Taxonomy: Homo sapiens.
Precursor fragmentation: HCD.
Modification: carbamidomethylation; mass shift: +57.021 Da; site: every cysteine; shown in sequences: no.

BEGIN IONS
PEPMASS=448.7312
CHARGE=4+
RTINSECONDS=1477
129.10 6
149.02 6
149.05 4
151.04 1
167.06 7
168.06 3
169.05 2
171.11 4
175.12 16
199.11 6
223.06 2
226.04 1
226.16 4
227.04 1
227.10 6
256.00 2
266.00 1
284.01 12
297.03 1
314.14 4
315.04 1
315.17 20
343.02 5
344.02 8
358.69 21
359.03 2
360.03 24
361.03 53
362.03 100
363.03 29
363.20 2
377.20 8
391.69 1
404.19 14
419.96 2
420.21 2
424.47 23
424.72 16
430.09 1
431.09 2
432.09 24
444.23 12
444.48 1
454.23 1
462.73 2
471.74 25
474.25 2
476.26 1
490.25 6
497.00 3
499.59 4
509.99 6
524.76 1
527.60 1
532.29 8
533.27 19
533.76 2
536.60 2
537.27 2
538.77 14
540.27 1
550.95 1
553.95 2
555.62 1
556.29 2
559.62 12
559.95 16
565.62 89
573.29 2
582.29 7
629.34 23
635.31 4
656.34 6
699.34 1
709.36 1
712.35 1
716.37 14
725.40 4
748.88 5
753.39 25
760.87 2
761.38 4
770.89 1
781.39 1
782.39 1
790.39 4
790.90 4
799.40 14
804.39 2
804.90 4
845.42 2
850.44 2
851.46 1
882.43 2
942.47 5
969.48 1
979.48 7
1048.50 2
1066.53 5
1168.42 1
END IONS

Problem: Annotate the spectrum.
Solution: y15^3 565.62; y8^2 471.74; y5 629.34; y15^4 424.47; y6^2 358.69; y5^2 315.17; y14^3 533.27; y1 175.12; y15^4 13C 424.72; y3 404.19; y6 716.37; y14^2 799.40; b10^2 538.77; precursor-18^4 444.23; y4 532.29; b11^2 582.29; y13^2 748.88; y8 942.47; y13^3 499.59; int(PES) 314.14; y14-17^2 790.90; y11^2 635.31; y14-18^2 790.39; y8-18^2 462.73; b11-18^2 573.29; b9^2 474.25; y7 845.42; b8 850.44; y6-17 699.34

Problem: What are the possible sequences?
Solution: PPTARPTEPESPKNDR
Probability: 99%